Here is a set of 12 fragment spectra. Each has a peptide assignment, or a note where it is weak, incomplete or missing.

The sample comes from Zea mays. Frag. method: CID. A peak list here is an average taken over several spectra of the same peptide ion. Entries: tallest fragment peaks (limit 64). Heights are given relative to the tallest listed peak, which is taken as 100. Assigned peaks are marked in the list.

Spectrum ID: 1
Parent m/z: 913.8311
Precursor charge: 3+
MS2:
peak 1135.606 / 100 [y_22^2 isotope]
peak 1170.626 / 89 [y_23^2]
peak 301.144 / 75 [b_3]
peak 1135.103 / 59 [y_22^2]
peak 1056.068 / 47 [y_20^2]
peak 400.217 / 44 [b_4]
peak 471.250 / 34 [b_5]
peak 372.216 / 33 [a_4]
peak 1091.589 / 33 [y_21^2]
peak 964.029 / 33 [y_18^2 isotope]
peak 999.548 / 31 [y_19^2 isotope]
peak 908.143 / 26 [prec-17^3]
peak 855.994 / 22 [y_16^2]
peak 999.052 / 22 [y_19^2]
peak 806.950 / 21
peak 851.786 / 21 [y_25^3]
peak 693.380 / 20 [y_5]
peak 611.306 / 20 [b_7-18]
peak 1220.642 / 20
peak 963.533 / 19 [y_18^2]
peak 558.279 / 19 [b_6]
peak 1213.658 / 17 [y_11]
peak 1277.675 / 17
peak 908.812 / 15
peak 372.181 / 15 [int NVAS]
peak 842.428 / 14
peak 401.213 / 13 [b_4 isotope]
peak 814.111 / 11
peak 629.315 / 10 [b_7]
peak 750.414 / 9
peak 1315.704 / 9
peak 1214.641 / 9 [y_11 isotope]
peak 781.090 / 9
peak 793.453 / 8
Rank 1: SVNVASANASQVLLATGGGHLVYLEIR [high, 90%]
Modified residues: none

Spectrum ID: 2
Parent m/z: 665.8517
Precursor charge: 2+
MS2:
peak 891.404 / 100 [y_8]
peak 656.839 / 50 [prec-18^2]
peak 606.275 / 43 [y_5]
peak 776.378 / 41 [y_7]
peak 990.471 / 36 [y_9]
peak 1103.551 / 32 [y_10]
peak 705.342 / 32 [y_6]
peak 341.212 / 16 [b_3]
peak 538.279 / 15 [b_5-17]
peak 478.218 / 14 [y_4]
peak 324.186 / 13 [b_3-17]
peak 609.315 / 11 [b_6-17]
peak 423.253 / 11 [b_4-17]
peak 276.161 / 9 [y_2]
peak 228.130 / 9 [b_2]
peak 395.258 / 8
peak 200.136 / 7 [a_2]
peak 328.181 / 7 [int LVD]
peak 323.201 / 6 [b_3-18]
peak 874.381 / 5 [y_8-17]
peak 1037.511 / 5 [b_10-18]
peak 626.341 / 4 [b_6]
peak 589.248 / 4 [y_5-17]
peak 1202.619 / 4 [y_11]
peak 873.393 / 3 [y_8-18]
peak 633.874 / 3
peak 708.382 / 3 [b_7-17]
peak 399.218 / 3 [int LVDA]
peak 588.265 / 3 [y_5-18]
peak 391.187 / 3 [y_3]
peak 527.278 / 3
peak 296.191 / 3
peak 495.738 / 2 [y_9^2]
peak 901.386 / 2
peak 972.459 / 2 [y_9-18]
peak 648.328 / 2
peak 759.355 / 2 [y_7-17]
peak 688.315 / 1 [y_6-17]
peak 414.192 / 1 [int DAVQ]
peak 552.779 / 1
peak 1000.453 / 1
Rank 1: QVLVDAVQSDTR [very high, 99%]
Modified residues: none

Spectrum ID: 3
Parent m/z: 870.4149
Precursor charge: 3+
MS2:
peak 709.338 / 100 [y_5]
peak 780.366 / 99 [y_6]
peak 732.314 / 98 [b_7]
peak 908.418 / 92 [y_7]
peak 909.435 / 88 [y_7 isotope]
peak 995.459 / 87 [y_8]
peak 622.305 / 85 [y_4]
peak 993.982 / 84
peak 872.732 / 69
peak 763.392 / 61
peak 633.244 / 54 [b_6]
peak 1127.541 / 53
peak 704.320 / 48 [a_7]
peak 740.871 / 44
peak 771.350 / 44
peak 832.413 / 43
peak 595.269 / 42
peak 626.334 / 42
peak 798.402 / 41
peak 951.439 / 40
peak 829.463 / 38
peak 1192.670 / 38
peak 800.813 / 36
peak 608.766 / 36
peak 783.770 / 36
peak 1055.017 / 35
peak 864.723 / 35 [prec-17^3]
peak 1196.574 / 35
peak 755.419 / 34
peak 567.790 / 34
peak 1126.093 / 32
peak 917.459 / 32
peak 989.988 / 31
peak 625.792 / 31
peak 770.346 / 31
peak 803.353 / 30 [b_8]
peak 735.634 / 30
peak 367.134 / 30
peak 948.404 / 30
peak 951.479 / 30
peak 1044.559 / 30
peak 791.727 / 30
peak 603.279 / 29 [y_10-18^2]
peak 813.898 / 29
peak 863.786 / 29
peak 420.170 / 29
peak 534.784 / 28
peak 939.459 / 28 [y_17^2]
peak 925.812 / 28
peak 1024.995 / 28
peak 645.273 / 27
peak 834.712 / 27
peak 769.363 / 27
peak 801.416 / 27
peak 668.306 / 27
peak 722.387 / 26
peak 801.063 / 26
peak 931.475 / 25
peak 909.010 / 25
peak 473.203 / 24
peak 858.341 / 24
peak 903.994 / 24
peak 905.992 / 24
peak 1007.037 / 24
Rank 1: SMEDGLVADGVIAQDISQASNFWR [high, 90%]
Modified residues: none

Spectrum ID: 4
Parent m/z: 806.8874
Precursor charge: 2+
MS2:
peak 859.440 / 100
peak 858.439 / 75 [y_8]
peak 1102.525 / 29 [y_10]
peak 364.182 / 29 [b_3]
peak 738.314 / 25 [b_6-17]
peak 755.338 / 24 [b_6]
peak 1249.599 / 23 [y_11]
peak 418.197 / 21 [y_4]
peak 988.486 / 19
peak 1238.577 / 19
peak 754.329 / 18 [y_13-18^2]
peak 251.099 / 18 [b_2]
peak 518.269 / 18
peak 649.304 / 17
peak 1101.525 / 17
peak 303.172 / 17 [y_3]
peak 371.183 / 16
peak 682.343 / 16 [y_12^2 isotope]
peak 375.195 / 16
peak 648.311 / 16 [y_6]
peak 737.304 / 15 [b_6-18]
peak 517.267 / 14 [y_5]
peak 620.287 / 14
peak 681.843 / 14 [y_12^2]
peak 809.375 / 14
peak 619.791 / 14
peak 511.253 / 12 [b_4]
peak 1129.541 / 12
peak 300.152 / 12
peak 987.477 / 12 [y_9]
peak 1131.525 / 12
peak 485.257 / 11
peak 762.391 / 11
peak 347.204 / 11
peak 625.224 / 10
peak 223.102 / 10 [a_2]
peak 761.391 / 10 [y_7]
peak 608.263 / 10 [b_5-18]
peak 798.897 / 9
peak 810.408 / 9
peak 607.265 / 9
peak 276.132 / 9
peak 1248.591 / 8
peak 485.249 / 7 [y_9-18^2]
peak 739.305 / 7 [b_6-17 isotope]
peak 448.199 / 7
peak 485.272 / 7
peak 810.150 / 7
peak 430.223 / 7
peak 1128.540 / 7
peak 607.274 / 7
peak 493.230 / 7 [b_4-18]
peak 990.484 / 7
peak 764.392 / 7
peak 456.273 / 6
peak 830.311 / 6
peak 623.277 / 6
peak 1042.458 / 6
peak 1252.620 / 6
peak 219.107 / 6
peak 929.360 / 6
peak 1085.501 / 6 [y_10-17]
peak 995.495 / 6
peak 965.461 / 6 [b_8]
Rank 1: SYIFN[+0.9840]EPIMVDAGR [very high, 99%]
Modified residues: deamidation on N5

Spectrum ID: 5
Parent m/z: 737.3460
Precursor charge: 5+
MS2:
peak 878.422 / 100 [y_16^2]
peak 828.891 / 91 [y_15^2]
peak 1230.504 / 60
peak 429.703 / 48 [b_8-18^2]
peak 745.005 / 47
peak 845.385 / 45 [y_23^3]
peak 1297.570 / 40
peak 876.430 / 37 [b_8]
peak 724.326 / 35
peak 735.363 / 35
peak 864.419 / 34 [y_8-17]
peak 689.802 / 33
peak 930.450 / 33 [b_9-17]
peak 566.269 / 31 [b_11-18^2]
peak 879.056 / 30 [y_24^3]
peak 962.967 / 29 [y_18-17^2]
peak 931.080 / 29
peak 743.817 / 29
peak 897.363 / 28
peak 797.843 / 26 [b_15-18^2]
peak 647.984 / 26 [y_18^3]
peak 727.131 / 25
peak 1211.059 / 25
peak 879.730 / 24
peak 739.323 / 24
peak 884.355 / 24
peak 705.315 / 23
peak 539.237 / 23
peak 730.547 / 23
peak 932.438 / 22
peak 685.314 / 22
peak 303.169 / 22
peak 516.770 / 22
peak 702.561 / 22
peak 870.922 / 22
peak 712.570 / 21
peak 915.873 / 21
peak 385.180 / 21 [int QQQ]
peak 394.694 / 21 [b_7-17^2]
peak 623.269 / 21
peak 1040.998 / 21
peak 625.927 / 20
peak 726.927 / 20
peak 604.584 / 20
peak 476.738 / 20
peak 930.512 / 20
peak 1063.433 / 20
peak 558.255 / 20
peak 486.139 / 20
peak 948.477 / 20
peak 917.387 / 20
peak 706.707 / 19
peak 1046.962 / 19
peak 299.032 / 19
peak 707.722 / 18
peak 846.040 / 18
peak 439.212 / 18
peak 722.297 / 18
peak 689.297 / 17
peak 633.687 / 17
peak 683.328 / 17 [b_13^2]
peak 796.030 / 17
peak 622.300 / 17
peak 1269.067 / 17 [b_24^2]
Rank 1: QQLHNPSAATTDTSC[+57.0215]ESVVTSGQHHQQQNPAAPR [low, 60%]; or something else [low, 40%]

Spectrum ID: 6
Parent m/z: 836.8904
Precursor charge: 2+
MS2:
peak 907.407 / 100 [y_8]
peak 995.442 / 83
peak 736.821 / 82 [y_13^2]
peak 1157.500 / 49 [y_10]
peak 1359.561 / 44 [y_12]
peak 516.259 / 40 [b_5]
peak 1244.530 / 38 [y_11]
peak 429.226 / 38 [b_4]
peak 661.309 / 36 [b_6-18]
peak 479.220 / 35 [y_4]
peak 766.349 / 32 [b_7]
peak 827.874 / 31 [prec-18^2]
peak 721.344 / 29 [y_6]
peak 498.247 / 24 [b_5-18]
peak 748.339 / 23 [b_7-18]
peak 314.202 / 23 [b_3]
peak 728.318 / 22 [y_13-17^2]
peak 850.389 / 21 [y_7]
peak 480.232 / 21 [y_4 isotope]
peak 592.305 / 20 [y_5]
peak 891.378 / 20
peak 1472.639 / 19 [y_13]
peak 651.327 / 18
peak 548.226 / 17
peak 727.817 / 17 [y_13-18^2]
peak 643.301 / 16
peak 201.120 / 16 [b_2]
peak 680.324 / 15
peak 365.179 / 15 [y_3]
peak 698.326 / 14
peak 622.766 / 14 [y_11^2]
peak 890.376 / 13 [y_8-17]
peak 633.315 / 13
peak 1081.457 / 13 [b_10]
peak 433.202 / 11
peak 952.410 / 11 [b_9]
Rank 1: SILDSYSGEELNSMK [very high, 99%]
Modified residues: none

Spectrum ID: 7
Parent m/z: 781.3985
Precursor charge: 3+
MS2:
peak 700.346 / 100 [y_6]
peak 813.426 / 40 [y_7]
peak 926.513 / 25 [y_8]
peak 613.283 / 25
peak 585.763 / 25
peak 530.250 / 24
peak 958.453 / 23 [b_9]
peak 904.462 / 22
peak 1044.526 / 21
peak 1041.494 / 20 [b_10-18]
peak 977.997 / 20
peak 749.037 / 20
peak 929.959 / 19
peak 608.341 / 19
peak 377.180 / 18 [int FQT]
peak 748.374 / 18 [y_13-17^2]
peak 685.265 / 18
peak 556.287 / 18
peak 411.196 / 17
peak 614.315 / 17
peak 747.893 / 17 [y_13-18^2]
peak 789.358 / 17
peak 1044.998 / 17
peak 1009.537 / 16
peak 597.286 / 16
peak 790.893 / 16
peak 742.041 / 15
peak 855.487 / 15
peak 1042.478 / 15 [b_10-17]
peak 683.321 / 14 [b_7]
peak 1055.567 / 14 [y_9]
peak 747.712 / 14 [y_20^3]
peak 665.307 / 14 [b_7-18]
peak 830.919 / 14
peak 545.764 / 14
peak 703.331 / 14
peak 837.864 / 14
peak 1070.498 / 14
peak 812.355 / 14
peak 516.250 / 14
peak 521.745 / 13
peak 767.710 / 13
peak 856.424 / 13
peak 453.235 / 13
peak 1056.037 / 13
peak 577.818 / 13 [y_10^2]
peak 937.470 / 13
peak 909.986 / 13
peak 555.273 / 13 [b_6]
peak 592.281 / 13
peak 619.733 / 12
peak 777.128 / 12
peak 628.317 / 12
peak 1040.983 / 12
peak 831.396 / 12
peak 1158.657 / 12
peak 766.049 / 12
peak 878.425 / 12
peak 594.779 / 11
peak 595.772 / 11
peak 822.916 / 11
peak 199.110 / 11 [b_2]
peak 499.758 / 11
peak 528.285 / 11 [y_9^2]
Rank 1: TPGGELQFQTEVELISMAVHR [high, 90%]
Modified residues: none

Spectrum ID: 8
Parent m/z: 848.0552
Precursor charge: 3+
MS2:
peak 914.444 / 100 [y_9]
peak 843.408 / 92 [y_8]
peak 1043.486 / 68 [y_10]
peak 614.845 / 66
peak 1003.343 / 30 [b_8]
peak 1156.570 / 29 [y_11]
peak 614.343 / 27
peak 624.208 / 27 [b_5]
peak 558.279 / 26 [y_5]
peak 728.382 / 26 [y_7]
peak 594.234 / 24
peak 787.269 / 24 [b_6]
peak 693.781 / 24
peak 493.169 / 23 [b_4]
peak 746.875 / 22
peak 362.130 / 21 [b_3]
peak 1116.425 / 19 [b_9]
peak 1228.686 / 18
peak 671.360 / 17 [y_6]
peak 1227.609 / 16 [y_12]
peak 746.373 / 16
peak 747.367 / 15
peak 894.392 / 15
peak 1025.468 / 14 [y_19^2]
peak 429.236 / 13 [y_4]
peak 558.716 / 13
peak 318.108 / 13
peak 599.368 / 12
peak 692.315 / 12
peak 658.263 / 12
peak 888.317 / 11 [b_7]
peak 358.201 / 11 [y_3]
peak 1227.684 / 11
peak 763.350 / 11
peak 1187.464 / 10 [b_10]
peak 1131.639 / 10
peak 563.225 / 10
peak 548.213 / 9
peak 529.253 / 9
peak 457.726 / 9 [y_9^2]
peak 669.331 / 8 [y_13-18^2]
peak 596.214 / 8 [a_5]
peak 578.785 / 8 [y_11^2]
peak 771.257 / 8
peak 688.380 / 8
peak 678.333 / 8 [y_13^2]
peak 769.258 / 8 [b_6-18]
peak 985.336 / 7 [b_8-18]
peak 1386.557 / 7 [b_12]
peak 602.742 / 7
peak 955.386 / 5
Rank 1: TMEMMYTDIAQALEAN[+0.9840]GIEANPK [very high, 99%]
Modified residues: deamidation on N16; Protein: Phospholipase D alpha 1 (PLD1, Q43270); Location: 596-618

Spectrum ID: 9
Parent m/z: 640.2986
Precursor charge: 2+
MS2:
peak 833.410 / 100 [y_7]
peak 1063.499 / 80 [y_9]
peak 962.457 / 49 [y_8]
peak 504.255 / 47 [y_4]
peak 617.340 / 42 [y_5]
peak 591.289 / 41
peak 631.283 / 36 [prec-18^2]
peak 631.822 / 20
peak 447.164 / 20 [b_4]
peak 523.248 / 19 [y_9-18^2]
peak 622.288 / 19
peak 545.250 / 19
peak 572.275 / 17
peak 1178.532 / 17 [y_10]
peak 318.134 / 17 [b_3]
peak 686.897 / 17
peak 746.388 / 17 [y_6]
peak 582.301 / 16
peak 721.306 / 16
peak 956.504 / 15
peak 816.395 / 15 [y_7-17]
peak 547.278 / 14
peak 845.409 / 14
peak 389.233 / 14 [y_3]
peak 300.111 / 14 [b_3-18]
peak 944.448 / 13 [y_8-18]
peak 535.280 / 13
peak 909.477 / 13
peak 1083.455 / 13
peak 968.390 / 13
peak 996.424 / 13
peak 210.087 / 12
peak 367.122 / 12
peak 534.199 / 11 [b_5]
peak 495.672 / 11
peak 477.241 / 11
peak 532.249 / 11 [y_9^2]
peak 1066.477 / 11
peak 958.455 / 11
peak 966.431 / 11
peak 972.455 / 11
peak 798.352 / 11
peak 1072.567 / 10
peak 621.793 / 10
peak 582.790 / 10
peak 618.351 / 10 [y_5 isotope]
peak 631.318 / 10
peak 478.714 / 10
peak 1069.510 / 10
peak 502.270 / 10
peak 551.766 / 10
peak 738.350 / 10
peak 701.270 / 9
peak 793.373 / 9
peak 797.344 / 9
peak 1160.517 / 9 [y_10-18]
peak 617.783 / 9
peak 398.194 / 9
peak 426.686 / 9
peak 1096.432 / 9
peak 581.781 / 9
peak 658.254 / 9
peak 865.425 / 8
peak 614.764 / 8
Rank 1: TDTESELDLEK [very high, 99%]
Modified residues: none

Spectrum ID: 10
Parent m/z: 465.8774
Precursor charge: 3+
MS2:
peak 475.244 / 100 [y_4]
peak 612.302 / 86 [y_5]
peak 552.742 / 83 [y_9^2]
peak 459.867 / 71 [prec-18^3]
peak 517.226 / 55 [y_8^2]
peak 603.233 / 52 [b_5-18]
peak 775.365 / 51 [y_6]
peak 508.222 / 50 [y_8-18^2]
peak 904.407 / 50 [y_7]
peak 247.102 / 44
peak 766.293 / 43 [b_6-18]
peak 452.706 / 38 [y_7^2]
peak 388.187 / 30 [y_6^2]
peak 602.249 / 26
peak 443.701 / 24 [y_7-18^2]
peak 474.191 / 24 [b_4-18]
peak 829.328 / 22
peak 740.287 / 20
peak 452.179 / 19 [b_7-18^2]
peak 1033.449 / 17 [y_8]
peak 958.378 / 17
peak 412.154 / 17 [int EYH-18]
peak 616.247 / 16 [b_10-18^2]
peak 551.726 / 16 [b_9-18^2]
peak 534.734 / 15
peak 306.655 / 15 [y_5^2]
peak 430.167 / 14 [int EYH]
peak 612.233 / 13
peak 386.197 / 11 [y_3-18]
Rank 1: QYAEEYHAQEK [very high, 99%]
Modified residues: none

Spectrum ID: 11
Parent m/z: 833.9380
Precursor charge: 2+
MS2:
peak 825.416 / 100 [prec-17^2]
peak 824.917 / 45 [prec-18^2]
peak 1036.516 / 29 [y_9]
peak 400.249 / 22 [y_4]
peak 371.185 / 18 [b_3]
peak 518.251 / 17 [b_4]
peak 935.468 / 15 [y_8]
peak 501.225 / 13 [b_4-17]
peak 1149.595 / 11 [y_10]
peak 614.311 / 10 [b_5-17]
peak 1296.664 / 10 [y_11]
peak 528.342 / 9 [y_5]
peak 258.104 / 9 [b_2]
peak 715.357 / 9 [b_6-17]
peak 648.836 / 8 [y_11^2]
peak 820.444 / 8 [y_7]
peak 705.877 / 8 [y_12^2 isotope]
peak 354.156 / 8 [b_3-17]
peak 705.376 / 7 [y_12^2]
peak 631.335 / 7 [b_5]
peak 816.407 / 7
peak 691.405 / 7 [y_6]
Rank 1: QEIFLTDEYKPVGK [very high, 99%]
Modified residues: none

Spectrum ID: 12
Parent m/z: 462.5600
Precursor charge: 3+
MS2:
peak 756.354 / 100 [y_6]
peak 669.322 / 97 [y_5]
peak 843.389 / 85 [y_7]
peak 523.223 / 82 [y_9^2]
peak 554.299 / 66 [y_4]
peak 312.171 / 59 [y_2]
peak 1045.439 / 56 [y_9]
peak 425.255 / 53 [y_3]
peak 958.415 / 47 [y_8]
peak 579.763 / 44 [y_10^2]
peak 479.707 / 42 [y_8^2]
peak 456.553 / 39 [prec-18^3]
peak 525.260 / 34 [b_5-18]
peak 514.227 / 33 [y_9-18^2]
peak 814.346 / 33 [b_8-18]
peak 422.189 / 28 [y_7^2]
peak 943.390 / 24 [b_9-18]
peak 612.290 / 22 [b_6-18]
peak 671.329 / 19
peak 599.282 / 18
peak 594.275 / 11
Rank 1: QVLSDSSDEIHR [very high, 99%]
Modified residues: none